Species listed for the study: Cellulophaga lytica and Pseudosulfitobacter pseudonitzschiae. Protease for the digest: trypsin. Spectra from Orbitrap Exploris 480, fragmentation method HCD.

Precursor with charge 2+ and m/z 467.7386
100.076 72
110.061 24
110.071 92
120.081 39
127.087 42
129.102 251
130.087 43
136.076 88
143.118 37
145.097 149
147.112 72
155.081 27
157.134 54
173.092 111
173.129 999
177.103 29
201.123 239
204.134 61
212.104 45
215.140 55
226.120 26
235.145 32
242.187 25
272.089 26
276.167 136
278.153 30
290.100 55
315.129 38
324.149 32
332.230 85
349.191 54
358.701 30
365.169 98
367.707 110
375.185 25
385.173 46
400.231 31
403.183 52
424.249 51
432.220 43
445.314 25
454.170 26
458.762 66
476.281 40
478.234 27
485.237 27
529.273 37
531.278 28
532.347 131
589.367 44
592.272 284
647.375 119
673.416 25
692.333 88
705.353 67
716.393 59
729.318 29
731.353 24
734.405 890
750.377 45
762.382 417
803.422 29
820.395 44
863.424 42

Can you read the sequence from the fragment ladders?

Precursor m/z 467.7386 at 2+ works out to 933.463 Da neutral mass.

y ladder, starting at 19.018 for water plus a proton, read from the C-terminus:
y1 147.112: +128.094 = K
y2 278.153: +131.041 = M
y3 349.191: +71.038 = A
y4 478.234: +129.043 = E
y5 592.272: +114.038 = N
y6 705.353: +113.081 = L/I
y7 762.382: +57.029 = G
y8 863.424: +101.042 = T
What is left from the last y ion to MH+: 71.05 = A

The matched peptide is ATGINEAMK, calculated mass 933.459 Da. The ladders do not distinguish L from I.

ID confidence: 99%
Fragment annotation: y1-H2O 129.102 | y1-NH3 130.087 | a2 145.097 | y1 147.112 | b2-H2O 155.081 | b2 173.092 | b3-H2O 212.104 | y2 278.153 | int. NEA 315.129 | y3 349.191 | y8++ 432.220 | y4 478.234 | y5 592.272 | y6 705.353 | y7 762.382 | y8 863.424
Probably mixed in: SLSDSLKGK/2 at m/z 467.76, with b2 201.123 | y2 204.134 | y3 332.230 | b4 403.183 | y4 445.314 | y5 532.347 | y6 647.375 | y7 734.405